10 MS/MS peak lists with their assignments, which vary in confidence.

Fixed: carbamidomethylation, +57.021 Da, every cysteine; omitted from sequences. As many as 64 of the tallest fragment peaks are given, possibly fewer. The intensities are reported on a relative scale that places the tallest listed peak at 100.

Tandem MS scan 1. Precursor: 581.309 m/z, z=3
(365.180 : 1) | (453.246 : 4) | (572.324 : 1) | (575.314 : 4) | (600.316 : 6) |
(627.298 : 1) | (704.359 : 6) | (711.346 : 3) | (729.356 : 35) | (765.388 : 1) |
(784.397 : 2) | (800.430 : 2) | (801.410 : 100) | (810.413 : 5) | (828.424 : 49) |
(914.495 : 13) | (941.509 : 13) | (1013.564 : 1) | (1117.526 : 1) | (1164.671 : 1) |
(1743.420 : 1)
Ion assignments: 575.31 is y4 | 704.36 is y5 +E | 801.41 is y6 +P | 914.50 is y7 +L | 1013.56 is y8 +V | 453.25 is b4 | 600.32 is b5 +F | 729.36 is b6 +E | 365.18 is b6²⁺ | 828.42 is b7 +V | 941.51 is b8 +L | 784.40 is b13²⁺ | 711.35 is b6-H2O | 810.41 is b7-H2O | 800.43 is a7 | 627.30 is PEK(hib)AD internal
Putative peptide: HTTIFEVLPEK(hib)ADR
Est. probability: 90%
Close rivals: none found
Formula: C78H124N20O25
Explained intensity: 98%
Order not fixed by the main ion series: H1-I4, K11-D13

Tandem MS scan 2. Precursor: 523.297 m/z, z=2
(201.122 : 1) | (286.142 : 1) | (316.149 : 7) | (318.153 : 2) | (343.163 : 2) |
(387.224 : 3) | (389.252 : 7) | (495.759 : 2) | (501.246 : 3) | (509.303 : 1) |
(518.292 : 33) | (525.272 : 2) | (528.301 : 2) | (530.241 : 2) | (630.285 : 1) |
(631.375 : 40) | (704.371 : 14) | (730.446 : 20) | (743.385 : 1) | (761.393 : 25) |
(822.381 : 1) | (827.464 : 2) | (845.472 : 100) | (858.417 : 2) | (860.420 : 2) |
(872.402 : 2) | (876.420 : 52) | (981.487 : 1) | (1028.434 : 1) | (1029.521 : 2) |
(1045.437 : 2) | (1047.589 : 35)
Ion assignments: 389.25 is y2 +K(hib)R | 518.29 is y3 +E | 631.38 is y4 +I | 730.45 is y5 +V | 845.47 is y6 +D | 201.12 is b2 +SI | 316.15 is b3 +D | 528.30 is b5 +VI | 827.46 is y6-H2O
Putative peptide: SIDVIEK(hib)R
Est. probability: 90%
Close rivals: none found
Formula: C45H80N12O16
Explained intensity: 57%
Order not fixed by the main ion series: S1-I2, K7-R8

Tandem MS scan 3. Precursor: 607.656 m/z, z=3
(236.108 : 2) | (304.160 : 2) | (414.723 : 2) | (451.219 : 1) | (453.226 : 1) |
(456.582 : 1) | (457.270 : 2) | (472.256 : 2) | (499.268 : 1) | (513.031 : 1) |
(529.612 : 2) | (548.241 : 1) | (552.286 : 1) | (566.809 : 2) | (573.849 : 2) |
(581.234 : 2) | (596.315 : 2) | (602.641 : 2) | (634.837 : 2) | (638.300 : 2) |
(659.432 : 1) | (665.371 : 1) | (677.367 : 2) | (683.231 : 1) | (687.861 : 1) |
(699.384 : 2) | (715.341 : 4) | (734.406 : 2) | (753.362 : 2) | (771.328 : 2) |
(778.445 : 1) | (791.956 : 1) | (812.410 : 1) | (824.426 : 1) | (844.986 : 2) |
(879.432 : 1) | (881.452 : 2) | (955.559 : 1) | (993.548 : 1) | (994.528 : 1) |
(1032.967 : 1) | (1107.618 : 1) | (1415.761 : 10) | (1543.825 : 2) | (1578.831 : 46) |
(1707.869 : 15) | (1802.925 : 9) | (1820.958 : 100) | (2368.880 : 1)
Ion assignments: 304.16 is y2 +ER | 665.37 is y4 +K(hib)F | 993.55 is y7 +LSQ | 1415.76 is y11 | 1578.83 is y12 +Y | 1707.87 is y13 +E | 715.34 is b6 | 414.72 is b7²⁺ +I | 699.38 is y11-H2O²⁺ | 677.37 is b11-NH3²⁺ | 1820.96 is precursor
Putative peptide: LEYTAHILSQK(hib)FER
Est. probability: 85%
Close rivals: none found
Formula: C83H129N21O25
Explained intensity: 74%
Order not fixed by the main ion series: T4-H6, L8-Q10, K11-F12, E13-R14

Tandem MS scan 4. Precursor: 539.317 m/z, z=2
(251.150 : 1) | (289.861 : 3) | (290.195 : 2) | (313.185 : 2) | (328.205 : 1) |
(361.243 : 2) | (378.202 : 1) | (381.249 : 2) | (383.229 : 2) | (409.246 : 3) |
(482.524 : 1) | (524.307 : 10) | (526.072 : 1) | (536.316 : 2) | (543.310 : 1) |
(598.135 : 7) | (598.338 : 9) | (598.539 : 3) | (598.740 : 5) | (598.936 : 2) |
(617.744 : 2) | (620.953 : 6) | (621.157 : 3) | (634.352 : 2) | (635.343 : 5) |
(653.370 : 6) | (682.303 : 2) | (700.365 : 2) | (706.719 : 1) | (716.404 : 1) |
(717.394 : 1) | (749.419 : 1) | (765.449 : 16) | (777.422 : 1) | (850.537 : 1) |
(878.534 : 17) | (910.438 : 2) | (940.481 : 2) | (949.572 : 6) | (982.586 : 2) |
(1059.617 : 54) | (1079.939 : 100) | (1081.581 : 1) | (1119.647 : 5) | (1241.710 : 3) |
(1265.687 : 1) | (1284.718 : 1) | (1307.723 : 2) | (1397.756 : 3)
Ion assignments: 361.24 is y2 +K(hib)K | 524.31 is y3 +Y | 765.45 is y5 +LQ | 383.23 is y5²⁺ | 878.53 is y6 +L | 949.57 is y7 +A | 313.19 is b3 +QAL | 717.39 is b6 +LQY | 634.35 is y4-H2O | 635.34 is y4-NH3 | 409.25 is b4-NH3 | 536.32 is b5-H2O | 700.37 is b6-NH3
Putative peptide: QALLQYK(hib)K
Est. probability: 85%
Close rivals: none found
Formula: C50H84N12O14
Explained intensity: 22%
Order not fixed by the main ion series: L4-Q5, K7-K8

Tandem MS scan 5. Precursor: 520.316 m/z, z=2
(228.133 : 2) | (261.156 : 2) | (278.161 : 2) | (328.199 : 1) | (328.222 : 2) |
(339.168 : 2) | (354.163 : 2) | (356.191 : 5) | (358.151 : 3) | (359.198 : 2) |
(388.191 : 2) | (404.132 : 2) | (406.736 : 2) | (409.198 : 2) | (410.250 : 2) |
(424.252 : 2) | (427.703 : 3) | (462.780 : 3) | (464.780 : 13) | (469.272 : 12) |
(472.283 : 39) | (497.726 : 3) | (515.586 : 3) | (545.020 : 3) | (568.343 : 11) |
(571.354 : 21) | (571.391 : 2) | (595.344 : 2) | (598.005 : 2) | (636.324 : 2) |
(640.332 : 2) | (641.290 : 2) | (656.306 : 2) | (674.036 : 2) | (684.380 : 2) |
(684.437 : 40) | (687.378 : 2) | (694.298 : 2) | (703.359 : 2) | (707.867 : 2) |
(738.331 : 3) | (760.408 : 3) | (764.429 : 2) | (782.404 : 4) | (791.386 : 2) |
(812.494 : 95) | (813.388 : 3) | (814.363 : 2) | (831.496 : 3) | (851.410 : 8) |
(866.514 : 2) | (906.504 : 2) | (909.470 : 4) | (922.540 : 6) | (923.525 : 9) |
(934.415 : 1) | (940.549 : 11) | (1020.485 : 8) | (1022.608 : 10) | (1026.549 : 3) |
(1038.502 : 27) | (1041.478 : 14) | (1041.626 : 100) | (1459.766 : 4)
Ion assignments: 472.28 is y3 +PK(lac)R | 571.35 is y4 +V | 684.44 is y5 +L | 812.49 is y6 +Q | 940.55 is y7 +Q | 228.13 is b2 +VQ | 356.19 is b3 +Q | 469.27 is b4 +L | 568.34 is b5 +V | 923.53 is y7-NH3 | 339.17 is b3-NH3 | 424.25 is b7-H2O²⁺ | 328.20 is a3
Putative peptide: VQQLVPK(lac)R
Est. probability: 90%
Close rivals: none found
Formula: C46H82N14O13
Explained intensity: 47%
Order not fixed by the main ion series: P6-R8

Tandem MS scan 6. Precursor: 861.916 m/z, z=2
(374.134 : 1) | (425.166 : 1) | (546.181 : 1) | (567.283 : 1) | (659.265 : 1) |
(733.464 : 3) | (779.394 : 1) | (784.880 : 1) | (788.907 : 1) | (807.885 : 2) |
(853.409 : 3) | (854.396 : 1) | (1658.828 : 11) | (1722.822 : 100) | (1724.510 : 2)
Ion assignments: 733.46 is y5 | 374.13 is b3 +M(ox)PE | 546.18 is b5 +DG | 659.27 is b6 +L | 779.39 is y13-H2O²⁺ | 425.17 is b4-CH4SO | 853.41 is precursor-NH3²⁺ | 1722.82 is precursor
Putative peptide: M(ox)PEDGLSEDK(hib)KPFK
Est. probability: 20%
Close rivals: M(ox)PEDGLSEDKK(hib)PFK (prob. 15%)
The doubt is over which residue is modified.

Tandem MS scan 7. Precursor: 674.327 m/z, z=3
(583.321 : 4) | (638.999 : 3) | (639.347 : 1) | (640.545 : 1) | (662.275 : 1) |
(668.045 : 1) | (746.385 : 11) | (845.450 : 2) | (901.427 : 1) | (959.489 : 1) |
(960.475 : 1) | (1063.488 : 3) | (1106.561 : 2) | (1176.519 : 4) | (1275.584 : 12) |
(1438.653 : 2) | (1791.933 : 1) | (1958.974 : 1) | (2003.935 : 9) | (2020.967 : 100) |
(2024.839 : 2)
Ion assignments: 583.32 is y4 | 746.39 is y5 +Y | 845.45 is y6 +V | 959.49 is y7 +N | 1106.56 is y8 +F | 1176.52 is b9 | 1275.58 is b10 +V | 1438.65 is b11 +Y | 2020.97 is precursor
Putative peptide: LDHHPEWFNVYNK(hib)VH
Est. probability: 40%
Close rivals: none found

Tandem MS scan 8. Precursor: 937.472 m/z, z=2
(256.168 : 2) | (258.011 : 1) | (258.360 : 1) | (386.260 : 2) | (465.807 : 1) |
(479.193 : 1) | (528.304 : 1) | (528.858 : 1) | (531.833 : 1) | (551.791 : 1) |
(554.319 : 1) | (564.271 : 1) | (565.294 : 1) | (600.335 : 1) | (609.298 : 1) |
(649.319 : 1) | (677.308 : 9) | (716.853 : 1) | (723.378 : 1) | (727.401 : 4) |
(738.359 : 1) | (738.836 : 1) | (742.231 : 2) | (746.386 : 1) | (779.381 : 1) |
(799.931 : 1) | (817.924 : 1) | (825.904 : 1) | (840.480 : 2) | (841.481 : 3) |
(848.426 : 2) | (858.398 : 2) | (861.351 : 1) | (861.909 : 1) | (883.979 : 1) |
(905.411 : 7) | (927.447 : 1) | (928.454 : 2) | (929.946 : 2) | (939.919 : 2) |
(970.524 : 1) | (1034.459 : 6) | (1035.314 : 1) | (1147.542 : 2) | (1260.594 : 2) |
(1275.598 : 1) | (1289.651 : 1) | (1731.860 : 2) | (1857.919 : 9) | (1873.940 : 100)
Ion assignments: 677.31 is y5 | 905.41 is y7 +EV | 1034.46 is y8 +E | 1147.54 is y9 +I | 1275.60 is y10 +Q | 1731.86 is y13 +LEK(hib) | 256.17 is b3 +AAL | 727.40 is b6 +EK(hib)Q | 840.48 is b7 +I | 928.45 is precursor-H2O²⁺ | 1873.94 is precursor
Putative peptide: AALEK(hib)QIEEVNEQMR
Est. probability: 90%
Close rivals: none found
Formula: C78H132N22O29S
Explained intensity: 70%
Order not fixed by the main ion series: E4-K5, E9-V10, N11-R15

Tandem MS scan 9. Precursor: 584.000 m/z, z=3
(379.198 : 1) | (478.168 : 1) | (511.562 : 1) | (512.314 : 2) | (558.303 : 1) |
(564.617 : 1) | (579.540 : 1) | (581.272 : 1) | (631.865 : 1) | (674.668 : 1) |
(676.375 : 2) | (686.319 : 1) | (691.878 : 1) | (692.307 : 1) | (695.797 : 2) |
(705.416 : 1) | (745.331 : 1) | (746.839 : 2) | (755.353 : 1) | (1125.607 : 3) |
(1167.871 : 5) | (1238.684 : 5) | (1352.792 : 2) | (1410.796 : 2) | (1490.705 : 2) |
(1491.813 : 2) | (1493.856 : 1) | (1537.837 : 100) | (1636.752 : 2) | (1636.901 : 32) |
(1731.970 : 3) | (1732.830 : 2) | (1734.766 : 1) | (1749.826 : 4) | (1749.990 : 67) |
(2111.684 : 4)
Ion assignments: -
Putative peptide: no reliable match

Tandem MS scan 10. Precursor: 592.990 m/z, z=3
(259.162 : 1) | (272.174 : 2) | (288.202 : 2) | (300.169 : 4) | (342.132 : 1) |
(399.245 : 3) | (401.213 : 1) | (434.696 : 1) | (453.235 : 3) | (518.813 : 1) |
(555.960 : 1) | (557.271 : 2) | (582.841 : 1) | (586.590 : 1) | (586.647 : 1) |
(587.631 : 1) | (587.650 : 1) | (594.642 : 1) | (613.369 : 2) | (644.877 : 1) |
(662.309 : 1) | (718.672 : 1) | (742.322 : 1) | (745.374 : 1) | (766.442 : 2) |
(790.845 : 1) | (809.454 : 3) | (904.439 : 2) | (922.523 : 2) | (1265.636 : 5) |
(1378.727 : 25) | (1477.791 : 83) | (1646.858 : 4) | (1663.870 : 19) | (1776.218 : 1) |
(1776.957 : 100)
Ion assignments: 288.20 is y2 +IR | 904.44 is y7 | 1265.64 is y9 +K(hib)F | 1378.73 is y10 +I | 1477.79 is y11 +V | 1663.87 is y12 +W | 300.17 is b2 +LW | 399.25 is b3 +V | 745.37 is b11²⁺ | 1646.86 is y12-NH3 | 272.17 is a2 | 1776.96 is precursor | 613.37 is WVIK(hib) internal
Putative peptide: LWVIK(hib)FDKEDEIR
Est. probability: 80%
Close rivals: LWVIKFDK(hib)EDEIR (prob. 10%)
The doubt is over which residue is modified.

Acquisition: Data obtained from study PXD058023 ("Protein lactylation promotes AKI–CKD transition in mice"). Sample organism: Mus musculus. Protein digestion was performed with trypsin. The mass spectrometer was timsTOF Pro. The peak lists were processed by MaxQuant, which moves fragments of known charge to their 1+ m/z.